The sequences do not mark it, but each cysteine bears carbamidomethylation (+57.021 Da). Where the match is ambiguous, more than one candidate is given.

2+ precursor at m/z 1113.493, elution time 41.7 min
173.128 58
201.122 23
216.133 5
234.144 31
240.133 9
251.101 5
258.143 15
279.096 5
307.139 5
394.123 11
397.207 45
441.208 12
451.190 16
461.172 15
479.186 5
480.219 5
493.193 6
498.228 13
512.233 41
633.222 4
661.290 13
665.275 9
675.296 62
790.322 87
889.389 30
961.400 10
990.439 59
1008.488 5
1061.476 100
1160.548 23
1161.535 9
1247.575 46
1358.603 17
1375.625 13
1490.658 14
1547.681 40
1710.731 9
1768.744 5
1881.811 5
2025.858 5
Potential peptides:
* TVGSGGGYGDQSVATVDYDYSK (99%)
Mods: none; Formula: C95H140N24O38; Matched intensity: 91%; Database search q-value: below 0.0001; Organism: Phaeodactylum tricornutum
Assigned peaks:
173.128 a2
201.122 b2
216.133 y2-H2O
234.144 y2
240.133 b3-H2O
251.101 internal YS
258.143 b3
279.096 internal DY
394.123 internal DYD
397.207 y3
441.208 b6-H2O
493.193 internal VDYD
498.228 b7-H2O
512.233 y4
661.290 b8-H2O
675.296 y5
790.322 y6
889.389 y7
961.400 b11-H2O
990.439 y8
1061.476 y9
1160.548 y10
1247.575 y11
1358.603 y12-NH3
1375.625 y12
1490.658 y13
1547.681 y14
1710.731 y15
1881.811 y18
2025.858 y20

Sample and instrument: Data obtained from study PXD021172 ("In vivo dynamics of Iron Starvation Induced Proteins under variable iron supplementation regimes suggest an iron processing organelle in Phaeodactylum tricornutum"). In terms of species, the sample is from Phaeodactylum tricornutum. Recorded for this sample: material: cells. Enzymatic digestion was performed using trypsin. Which instrument? Q Exactive Plus.